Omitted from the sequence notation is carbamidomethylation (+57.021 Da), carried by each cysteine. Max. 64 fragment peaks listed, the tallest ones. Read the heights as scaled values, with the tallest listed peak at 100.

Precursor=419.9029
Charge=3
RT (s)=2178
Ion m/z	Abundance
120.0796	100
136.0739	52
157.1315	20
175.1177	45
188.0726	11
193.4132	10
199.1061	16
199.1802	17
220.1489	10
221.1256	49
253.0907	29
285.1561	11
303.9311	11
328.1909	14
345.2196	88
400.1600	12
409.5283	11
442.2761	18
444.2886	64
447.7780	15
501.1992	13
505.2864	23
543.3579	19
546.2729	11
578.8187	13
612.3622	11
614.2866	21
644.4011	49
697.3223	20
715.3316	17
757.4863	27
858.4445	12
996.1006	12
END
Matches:
1. TFDHLTVVGLR	very strong, 99%
Calculated mass: 1256.6877 Da
Backbone bonds with an ion: 9 of 10
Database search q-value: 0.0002
Precursor neutral mass: 1256.687 Da
Residues whose order the peaks leave open: G9-L10
Assignments: 120.0796 = imm. F | 175.1177 = y1 | 221.1256 = a2 | 253.0907 = internal DH | 328.1909 = y3-NH3 | 345.2196 = y3 | 400.1600 = internal FDH | 444.2886 = y4 | 447.7780 = y8 2+ | 501.1992 = b4 | 505.2864 = y9 2+ | 543.3579 = y5 | 578.8187 = y10 2+ | 614.2866 = b5 | 644.4011 = y6 | 697.3223 = b6-H2O | 715.3316 = b6 | 757.4863 = y7

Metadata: Proteolysis: trypsin. Acquired on Orbitrap Exploris 480 with HCD.